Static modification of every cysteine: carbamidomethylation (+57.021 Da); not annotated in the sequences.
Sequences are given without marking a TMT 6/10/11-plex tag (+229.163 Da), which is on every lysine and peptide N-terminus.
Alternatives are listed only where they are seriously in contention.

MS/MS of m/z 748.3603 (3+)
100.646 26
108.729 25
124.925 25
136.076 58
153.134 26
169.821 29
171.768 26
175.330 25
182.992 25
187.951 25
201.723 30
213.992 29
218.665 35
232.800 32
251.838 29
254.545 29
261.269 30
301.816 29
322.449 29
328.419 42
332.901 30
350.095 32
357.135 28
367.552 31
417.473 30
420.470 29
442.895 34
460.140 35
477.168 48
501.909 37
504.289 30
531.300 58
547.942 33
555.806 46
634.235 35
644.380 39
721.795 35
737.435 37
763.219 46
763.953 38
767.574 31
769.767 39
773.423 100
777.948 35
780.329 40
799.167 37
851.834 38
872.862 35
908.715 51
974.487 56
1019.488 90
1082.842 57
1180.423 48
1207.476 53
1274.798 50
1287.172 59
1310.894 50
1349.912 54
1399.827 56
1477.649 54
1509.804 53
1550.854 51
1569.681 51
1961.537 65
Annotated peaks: y9 (974.49), b3 +ATE (531.30), b4 +L (644.38), b5 +E (773.42), b7 +MD (1019.49), imm. Y (136.08)
Assignment: ATELEMDYSPTASQLDSR, probability 0.90
Elemental formula: C91[13C]4H152N23[15N]O36S | Intensity explained: 15% | Cleavages seen: 5 of 17 | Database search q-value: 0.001 | Organism: Mytilus galloprovincialis | Order not shown by the fragments: A1-E3, M6-D7, Y8-S9, P10-R18

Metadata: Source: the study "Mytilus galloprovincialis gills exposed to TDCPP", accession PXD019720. The origin of the sample is Mytilus galloprovincialis. Sample conditions: run type: fraction series; material: gills; mixed conditions: control, solvent control (acetone) and TDCPP 10 µg/L at 7 and 28 days; extract: high pH reversed-phase peptide fraction; fraction: fraction 1. Peptides were produced with trypsin as the protease. The mass spectrometer used for acquisition was LTQ Orbitrap Elite.